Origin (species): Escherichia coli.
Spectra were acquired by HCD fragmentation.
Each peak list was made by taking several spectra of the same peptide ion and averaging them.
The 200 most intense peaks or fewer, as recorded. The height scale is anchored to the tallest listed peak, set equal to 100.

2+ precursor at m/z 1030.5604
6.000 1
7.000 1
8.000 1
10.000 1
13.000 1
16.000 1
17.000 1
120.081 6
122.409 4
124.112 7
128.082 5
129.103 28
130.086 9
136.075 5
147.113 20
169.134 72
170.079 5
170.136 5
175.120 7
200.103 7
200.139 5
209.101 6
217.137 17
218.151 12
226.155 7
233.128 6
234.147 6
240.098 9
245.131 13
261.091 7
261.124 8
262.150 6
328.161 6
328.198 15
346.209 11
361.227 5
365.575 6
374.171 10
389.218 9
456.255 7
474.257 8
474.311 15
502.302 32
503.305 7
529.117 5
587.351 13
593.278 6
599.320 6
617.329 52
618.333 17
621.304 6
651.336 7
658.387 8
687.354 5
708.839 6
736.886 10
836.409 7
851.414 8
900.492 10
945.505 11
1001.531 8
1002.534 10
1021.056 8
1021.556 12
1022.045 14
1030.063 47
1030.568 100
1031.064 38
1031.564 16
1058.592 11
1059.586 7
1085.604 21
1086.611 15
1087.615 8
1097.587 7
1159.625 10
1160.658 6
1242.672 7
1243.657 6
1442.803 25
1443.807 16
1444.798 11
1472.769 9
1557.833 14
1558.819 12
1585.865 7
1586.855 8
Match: KGY[+42.0106]INSLGALTGGQALQQAK (very high, 99%)
Share of listed intensity explained: 42%; Taxon: Escherichia coli; Stretches of unproven order: K1-N5, S6-L7, G8-L10, G12-Q14
Marked peaks:
147.113,y1
218.151,y2
346.209,y3
587.351,y5
658.387,y6
900.492,y9
1001.531,y10
1242.672,y13
1442.803,y15
1586.855,b16
129.103,y1-H2O
130.086,y1-NH3
200.139,y2-H2O
328.198,y3-H2O
456.255,y4-H2O
1097.587,y11-NH3
374.171,b3-NH3
687.354,b6-H2O
1021.556,prec-H2O^2
1030.568,prec^2
328.161,int QQA
136.075,immonium Y
1002.534,y10 13C
1022.045,prec-H2O^2 13C
1031.064,prec^2 13C
1031.564,prec^2 13C2
1243.657,y13 13C
1443.807,y15 13C
1444.798,y15 13C2